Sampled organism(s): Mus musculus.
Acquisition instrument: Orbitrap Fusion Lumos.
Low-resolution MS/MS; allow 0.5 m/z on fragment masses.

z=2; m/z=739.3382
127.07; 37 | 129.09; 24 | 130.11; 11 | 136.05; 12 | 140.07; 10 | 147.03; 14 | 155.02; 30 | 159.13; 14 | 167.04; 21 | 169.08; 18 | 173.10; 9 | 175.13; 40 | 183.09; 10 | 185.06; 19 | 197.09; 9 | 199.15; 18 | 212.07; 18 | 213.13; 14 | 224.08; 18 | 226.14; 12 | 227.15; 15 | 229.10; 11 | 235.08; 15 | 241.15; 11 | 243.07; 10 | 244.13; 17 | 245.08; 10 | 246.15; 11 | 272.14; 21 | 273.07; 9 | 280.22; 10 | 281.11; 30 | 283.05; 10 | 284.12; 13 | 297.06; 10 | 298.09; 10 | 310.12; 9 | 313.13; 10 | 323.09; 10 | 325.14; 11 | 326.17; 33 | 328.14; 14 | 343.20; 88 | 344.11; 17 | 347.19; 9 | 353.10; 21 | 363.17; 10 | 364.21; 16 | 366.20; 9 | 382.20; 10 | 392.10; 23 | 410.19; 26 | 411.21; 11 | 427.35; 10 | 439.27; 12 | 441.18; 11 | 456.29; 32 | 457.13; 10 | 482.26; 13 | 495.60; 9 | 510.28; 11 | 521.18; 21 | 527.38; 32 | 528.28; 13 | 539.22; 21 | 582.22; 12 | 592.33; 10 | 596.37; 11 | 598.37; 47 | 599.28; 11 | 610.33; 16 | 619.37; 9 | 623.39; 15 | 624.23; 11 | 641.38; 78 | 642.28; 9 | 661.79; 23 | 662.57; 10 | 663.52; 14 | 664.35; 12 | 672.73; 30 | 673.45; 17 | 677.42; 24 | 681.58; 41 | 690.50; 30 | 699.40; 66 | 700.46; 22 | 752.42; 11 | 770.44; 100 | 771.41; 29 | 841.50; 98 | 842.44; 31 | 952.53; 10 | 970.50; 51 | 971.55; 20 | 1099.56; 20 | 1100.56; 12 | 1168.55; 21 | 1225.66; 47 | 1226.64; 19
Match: GPGS(ph)EEAATAALPAR
Match confidence: firm
Molecular formula: C58H97N18O25P
Calculated monoisotopic mass: 1476.6610 Da
Mass error: +0.6 ppm
Explained intensity: 54%
Bonds covered: 13 of 14
Protein: AP-3 complex subunit beta-2 (Ap3b2, Q9JME5)
Protein's organism: Mus musculus
Order not fixed by the main ion series: G1-P2
Peak labels:
mz,ion
175.13,y1
246.15,y2
343.20,y3
456.29,y4
527.38,y5
598.37,y6
699.40,y7
770.44,y8
841.50,y9
970.50,y10
1099.56,y11
155.02,b2
212.07,b3
229.10,y2-NH3
326.17,y3-NH3
439.27,y4-NH3
510.28,y5-NH3
752.42,y8-H2O
952.53,y10-H2O
1168.55,y12-H3PO4
1225.66,y13-H3PO4
281.11,b4-H3PO4
410.19,b5-H3PO4
539.22,b6-H3PO4
610.33,b7-H3PO4
127.07,a2
690.50,parent-H3PO4 2+
457.13,y4 isotope
528.28,y5 isotope
599.28,y6 isotope
700.46,y7 isotope
771.41,y8 isotope
842.44,y9 isotope
971.55,y10 isotope
1100.56,y11 isotope
1226.64,y13-H3PO4 isotope